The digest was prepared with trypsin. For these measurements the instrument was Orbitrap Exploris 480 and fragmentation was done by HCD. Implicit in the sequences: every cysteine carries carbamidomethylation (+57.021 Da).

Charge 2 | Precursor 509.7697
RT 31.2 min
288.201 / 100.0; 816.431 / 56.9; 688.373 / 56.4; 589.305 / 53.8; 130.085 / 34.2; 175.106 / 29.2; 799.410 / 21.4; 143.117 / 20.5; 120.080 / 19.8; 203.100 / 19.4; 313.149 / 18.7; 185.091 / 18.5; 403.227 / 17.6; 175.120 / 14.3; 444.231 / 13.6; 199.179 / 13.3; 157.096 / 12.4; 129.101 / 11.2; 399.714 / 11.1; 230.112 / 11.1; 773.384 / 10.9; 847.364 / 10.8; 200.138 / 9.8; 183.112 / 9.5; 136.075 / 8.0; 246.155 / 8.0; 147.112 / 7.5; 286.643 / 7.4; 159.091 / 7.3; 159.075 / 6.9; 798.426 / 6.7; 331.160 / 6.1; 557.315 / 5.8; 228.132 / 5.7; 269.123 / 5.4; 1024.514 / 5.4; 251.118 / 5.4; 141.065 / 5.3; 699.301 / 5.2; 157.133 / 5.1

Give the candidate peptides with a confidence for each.
TTQVWDIR - 99%

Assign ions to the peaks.
175.120 y1, 288.201 y2, 403.227 y3, 589.305 y4, 688.373 y5, 816.431 y6, 203.100 b2, 331.160 b3, 286.643 y4-NH3²⁺, 798.426 y6-H2O, 799.410 y6-NH3, 399.714 y6-H2O²⁺, 185.091 b2-H2O, 313.149 b3-H2O, 175.106 a2, 200.138 int(QV-CO), 228.132 int(QV), 230.112 int(TQ), 159.091 Imm-W

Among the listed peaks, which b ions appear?
b2 and b3.